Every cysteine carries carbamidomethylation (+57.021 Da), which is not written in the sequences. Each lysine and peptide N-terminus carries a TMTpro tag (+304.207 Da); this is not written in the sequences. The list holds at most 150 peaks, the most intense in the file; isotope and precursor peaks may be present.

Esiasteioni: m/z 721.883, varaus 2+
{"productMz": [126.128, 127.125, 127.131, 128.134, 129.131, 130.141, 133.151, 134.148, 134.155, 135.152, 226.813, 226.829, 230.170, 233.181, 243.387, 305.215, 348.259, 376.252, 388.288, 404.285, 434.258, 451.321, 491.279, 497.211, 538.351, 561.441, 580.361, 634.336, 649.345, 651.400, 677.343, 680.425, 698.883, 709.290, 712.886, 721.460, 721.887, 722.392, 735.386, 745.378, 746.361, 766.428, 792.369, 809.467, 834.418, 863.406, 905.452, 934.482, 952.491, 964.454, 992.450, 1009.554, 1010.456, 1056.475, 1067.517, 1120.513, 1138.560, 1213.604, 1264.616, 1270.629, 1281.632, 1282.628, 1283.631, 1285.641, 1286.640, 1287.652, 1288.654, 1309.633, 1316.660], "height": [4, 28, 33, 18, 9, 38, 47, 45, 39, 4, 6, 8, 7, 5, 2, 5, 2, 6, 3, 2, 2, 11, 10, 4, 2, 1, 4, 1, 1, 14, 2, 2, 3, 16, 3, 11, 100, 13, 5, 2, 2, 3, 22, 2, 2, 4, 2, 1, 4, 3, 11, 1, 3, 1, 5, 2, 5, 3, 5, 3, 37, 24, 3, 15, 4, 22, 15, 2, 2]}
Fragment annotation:
451.321,y1 +K
580.361,y2 +E
651.400,y3 +A
766.428,y4 +D
952.491,y6 +S[Formyl]A
1067.517,y7 +D
376.252,b1 +A
491.279,b2 +D
677.343,b4 +S[Formyl]A
792.369,b5 +D
863.406,b6 +A
992.450,b7 +E
934.482,y6-H2O
348.259,a1
649.345,a4
964.454,a7
712.886,precursor-H2O^2
721.887,precursor^2
305.215,whole tag
126.128,reporter ion
127.125,reporter ion
127.131,reporter ion
128.134,reporter ion
129.131,reporter ion
130.141,reporter ion
133.151,reporter ion
134.148,reporter ion
134.155,reporter ion
135.152,reporter ion
722.392,precursor^2 M+1
Potential peptides:
* ADS[Formyl]ADAEK | fairly high
Molecular formula: C48[13C]14H101N11[15N]4O23 | Theoretical neutral mass: 1441.7546 Da | Share of listed intensity explained: 67% | Backbone bonds with an ion: 6 of 7 | Stretches of unproven order: S3-A4

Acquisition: Protease for the digest: trypsin. Acquisition instrument: Orbitrap Fusion Lumos.